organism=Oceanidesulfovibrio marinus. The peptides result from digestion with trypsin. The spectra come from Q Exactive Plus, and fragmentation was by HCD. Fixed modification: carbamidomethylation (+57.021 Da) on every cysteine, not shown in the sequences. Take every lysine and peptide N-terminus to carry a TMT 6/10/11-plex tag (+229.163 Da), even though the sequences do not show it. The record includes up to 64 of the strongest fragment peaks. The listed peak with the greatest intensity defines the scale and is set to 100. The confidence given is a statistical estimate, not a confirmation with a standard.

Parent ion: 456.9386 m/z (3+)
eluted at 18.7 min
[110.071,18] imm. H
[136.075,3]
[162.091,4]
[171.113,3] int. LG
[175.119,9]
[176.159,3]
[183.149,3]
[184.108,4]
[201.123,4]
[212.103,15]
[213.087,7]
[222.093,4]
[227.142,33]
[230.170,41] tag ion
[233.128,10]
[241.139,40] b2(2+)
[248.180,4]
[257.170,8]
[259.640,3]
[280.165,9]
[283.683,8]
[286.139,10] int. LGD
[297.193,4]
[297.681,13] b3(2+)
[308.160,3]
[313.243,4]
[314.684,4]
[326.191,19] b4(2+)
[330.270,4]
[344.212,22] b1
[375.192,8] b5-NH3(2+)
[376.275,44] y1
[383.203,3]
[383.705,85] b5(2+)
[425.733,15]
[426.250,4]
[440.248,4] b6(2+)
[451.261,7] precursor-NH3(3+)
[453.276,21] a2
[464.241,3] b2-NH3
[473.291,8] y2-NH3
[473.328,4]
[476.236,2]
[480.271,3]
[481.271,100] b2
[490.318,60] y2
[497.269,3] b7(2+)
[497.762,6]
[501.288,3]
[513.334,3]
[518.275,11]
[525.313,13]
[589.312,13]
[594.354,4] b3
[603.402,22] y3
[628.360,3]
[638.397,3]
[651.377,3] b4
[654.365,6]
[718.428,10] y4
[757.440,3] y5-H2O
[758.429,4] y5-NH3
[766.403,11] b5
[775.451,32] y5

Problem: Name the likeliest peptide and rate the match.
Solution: NHLGDLNK (confidence 99%)

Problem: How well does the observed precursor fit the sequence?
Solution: m/z calculated: 456.9382. Resulting error: +0.9 ppm.

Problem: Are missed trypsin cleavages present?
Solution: No site was missed.